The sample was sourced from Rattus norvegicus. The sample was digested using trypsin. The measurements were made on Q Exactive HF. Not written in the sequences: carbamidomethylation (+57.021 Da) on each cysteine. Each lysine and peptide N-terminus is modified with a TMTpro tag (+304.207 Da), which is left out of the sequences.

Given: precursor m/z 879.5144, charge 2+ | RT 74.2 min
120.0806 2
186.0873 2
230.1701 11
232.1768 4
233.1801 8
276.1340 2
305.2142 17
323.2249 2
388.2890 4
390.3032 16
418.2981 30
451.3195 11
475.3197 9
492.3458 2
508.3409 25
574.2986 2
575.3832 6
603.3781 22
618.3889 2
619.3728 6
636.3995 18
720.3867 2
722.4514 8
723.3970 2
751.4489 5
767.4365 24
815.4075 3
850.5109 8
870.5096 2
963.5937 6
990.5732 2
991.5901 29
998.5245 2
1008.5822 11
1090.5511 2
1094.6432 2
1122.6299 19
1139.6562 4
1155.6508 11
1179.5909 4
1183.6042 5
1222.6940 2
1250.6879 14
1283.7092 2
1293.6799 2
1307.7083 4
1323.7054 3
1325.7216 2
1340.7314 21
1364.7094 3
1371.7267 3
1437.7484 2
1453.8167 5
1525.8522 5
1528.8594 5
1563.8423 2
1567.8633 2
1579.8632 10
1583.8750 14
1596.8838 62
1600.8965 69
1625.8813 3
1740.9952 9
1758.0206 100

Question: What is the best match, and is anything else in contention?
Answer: IGQFQLMQGK
Certainty: 99%

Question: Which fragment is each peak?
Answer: 120.0806 (imm F), 186.0873 (int(GQ)), 276.1340 (int(QF)), 305.2142 (cleaved tag), 390.3032 (a1), 418.2981 (b1), 451.3195 (y1), 475.3197 (b2), 508.3409 (y2), 575.3832 (a3), 603.3781 (b3), 618.3889 (y3-H2O), 619.3728 (y3-NH3), 636.3995 (y3), 767.4365 (y4), 870.5096 (prec-H2O++), 963.5937 (a6), 991.5901 (b6), 1008.5822 (y6), 1122.6299 (b7), 1155.6508 (y7), 1222.6940 (a8), 1250.6879 (b8), 1283.7092 (y8), 1307.7083 (b9), 1323.7054 (y9-NH3), 1340.7314 (y9), 1758.0206 (prec)

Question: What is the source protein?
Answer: Isovaleryl-CoA dehydrogenase, mitochondrial (Ivd, P12007), residues 317 to 326.

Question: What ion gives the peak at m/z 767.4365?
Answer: m/z 767.4365 is due to y4, that is, the last 4 residues (MQGK), charge 1+.